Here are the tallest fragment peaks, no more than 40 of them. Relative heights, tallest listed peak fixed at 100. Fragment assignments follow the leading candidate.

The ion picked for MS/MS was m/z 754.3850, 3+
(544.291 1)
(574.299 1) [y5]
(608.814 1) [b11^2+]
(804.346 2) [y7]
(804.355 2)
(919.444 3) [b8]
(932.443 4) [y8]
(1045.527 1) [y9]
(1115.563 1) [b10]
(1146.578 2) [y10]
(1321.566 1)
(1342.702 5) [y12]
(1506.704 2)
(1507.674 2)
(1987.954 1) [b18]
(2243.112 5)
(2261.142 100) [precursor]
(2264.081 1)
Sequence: RGGKPYMEPVTLKDDNGEVR
Certainty: high, 90%
Lower-ranked matches: none
Mods: none
Chemical formula: C96H157N29O32S
Mass error: +2.7 ppm
Bonds covered: 7 of 19
Measured neutral mass: 2260.133 Da
Residues the ladder does not order: R1-E8, P9-V10, N16-E18, V19-R20

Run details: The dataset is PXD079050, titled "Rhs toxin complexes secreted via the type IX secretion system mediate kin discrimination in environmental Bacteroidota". The sample originates from Chryseobacterium nematophagum. Sample details: material: culture supernatant (secreted proteins); time: overnight culture; extract: TCA precipitation. Digestion was done with trypsin. MS/MS acquired on timsTOF HT.